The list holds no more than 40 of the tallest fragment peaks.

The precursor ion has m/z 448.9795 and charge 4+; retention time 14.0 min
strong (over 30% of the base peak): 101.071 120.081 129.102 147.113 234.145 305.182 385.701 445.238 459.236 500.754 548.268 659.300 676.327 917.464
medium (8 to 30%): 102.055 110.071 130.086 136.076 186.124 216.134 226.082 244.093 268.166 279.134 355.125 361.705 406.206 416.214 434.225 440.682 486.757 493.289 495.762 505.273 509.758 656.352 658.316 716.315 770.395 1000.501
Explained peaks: y1 at 147.113 | y2 at 234.145 | y3 at 305.182 | y4 at 434.225 | y5 at 548.268 | y6 at 676.327 | b4 at 493.289 | b5 at 656.352 | b7 at 770.395 | b7 2+ at 385.701 | b8 at 917.464 | b8 2+ at 459.236 | b9 2+ at 509.758 | y1-NH3 at 130.086 | y2-H2O at 216.134 | y4-H2O at 416.214 | y6-H2O at 658.316 | y6-NH3 at 659.300 | b2-NH3 at 268.166 | b9-H2O at 1000.501 | b9-H2O 2+ at 500.754 | a1 at 129.102 | internal NE-H2O at 226.082 | internal NE at 244.093 | Imm-Q at 101.071 | Imm-E at 102.055 | Imm-H at 110.071 | Imm-F at 120.081 | Imm-Y at 136.076
Peptide: (cam)-VKAHYGGFTVQNEASK, 55% / VKAH(cam)YGGFTVQNEASK, 10% / VK(cam)AHYGGFTVQNEASK, 10%
Localization is not certain.
Measured neutral mass: 1791.889 Da

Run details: The sample is from Mus musculus. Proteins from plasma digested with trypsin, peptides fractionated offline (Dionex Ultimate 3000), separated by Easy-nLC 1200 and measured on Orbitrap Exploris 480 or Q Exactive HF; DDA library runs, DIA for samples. Conditions of this sample: material: blood plasma. Peptides were produced with trypsin as the protease. The fragments were produced by HCD.